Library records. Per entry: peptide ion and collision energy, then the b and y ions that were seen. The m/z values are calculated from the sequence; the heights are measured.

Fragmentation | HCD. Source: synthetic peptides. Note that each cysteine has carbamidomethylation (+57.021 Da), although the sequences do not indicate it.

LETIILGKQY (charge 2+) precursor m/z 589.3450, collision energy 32
182.081 350 y1
243.134 999 b2
310.140 310 y2
344.182 789 b3
438.235 230 y3
457.266 320 b4
495.256 759 y4
570.350 150 b5
608.340 659 y5
721.424 799 y6
740.455 20 b7
834.508 170 y7
935.556 320 y8
996.609 80 b9
1064.599 60 y9

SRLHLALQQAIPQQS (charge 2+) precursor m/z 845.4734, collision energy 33
106.050 10 y1
234.108 270 y2
244.140 40 b2
362.167 60 y3
459.220 929 y4
460.277 90 b8++
494.283 50 b4
524.307 290 b9++
559.825 390 b10++
572.304 40 y5
607.367 70 b5
616.367 40 b11++
678.405 70 b6
791.489 90 b7
919.547 90 b8
1047.606 70 b9
1118.643 350 b10
1231.727 999 b11
1456.838 30 b13

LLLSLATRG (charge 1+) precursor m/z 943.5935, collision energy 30
227.175 702 b2
232.140 156 y2
333.188 297 y3
340.259 453 b3
404.225 172 y4
427.292 937 b4
517.309 250 y5
540.376 328 b5
611.413 343 b6
717.425 187 y7
868.561 999 b8

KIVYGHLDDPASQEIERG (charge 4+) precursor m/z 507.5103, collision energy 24
232.140 70 y2
237.637 80 y4++
302.158 20 y5++
361.183 290 y3
366.188 120 y6++
380.201 40 b10+++
403.880 80 b11+++
409.704 150 y7++
432.891 90 b12+++
463.758 30 b8++
474.267 649 y4
518.591 100 b14+++
521.272 579 b9++
569.798 440 b10++
603.310 739 y5
605.317 999 b11++
648.833 270 b12++
712.862 170 b13++
731.368 130 y6
777.383 110 b14++
818.400 80 y7
1041.536 30 b9

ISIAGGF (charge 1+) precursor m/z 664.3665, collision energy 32
166.086 999 y1
201.123 734 b2
223.108 367 y2
280.129 303 y3
314.207 493 b3
351.166 607 y4
385.245 278 b4
464.250 228 y5